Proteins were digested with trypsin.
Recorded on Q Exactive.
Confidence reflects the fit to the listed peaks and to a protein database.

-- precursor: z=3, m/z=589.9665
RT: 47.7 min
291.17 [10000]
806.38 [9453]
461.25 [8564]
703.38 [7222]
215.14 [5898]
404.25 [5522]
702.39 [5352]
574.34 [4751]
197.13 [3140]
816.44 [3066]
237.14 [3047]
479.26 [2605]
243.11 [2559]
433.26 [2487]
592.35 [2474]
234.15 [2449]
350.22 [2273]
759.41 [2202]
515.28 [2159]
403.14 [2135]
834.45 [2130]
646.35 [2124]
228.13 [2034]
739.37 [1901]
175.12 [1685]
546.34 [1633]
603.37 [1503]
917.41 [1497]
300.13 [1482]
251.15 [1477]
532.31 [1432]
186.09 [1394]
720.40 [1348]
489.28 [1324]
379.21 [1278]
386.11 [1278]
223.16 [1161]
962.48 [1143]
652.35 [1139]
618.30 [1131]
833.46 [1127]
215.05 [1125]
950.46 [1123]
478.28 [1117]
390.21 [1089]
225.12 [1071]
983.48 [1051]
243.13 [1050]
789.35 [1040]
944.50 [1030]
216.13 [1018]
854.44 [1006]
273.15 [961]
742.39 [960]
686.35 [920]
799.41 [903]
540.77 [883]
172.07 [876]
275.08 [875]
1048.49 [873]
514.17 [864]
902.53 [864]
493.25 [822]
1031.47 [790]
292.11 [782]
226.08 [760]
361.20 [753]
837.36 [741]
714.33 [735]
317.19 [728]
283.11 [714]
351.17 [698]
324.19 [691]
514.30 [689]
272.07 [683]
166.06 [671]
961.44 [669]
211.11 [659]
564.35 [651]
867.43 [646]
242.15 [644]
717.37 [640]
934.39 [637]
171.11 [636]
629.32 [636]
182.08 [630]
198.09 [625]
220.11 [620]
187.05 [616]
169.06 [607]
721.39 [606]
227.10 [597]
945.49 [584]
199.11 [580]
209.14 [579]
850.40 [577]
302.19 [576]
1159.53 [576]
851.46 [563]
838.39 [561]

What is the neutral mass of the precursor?
With 1.00728 as the proton mass, (m/z − 1.00728) × 3 = 1766.878 Da.

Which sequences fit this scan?
EILHVQGGQCGNQIGSK
Confidence: firm, 99%
Next best: none

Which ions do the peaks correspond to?
m/z 291.17: y3+
m/z 806.38: y8+
m/z 703.38: y7+
m/z 215.14: a2+
m/z 404.25: y4+
m/z 702.39: b6-H2O+
m/z 574.34: b5-H2O+
m/z 816.44: b8-H2O+
m/z 237.14: internal HV
m/z 243.11: internal NQ
m/z 592.35: b5+
m/z 234.15: y2+
m/z 350.22: internal LHV
m/z 759.41: b7-H2O+
m/z 515.28: y5-NH3+
m/z 403.14: internal QCGN
m/z 834.45: b8+
m/z 646.35: y6+
m/z 228.13: internal VQ
m/z 739.37: b14++
m/z 917.41: y9-NH3+
m/z 300.13: internal GNQ
m/z 251.15: internal LH
m/z 532.31: y5+
m/z 186.09: internal QG
m/z 720.40: b6+
m/z 223.16: internal LH-CO
m/z 478.28: internal LHVQ
m/z 225.12: b2-H2O+
m/z 243.13: b2+
m/z 789.35: y8-NH3+
m/z 944.50: b9-H2O+
m/z 216.13: y2-H2O+
m/z 273.15: y3-H2O+
m/z 686.35: y7-NH3+
m/z 172.07: internal GN
m/z 275.08: internal CGN
m/z 1048.49: y11+
m/z 1031.47: y11-NH3+
m/z 514.30: y5-H2O+
m/z 564.35: a5+
m/z 242.15: internal QI
m/z 171.11: internal IG
m/z 629.32: y6-NH3+
m/z 945.49: b9-NH3+
m/z 209.14: internal HV-CO
m/z 1159.53: y12-NH3+

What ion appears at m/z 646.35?
Identity of m/z 646.35: y6+ - the last 6 residues (NQIGSK), charge 1+.

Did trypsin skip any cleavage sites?
Missed cleavages: none.